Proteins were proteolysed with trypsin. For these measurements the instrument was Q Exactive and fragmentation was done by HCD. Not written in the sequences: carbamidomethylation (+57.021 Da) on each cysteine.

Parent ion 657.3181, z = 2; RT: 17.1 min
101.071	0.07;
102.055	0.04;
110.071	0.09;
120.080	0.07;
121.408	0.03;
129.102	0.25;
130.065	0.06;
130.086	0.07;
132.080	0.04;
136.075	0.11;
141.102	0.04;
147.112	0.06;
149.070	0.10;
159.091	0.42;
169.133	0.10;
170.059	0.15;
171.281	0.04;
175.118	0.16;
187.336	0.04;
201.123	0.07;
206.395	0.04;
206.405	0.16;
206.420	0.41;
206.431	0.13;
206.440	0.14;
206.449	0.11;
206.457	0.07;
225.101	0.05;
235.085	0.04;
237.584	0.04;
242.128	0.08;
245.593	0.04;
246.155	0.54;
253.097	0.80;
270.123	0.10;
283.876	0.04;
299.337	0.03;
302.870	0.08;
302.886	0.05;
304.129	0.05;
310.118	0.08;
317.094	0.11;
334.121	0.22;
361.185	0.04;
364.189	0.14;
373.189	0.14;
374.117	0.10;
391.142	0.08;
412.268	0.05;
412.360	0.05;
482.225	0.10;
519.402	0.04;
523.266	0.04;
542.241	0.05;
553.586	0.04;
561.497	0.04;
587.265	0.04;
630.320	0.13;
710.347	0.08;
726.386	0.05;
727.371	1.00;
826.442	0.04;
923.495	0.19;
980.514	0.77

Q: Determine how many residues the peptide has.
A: Peptide length = 12 residues.

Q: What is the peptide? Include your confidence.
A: WM[+15.9949]GPVPPTAN[+0.9840]AR (confident)

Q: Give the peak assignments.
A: {"y1": 175.12, "y2": 246.16, "y3": 361.19, "y6": 630.32, "y7": 727.37, "y7++": 364.19, "y8": 826.44, "y9": 923.50, "y10": 980.51, "b2": 334.12, "b3": 391.14, "b5": 587.27, "y7-NH3": 710.35, "b2-CH4SO": 270.12, "b5-CH4SO": 523.27, "internal PPTAN[+0.9840]": 482.23, "W immonium": 159.09}

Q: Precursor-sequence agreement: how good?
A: The calculated m/z is 657.3190, so the error is -1.3 ppm.

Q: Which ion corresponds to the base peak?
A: What appears at m/z 727.371 is y7, namely the last 7 residues (PPTANAR), charge 1+.

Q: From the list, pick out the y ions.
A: y1, y2, y3, y6, y7, y8, y9 and y10.

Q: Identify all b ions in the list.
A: b2, b3 and b5.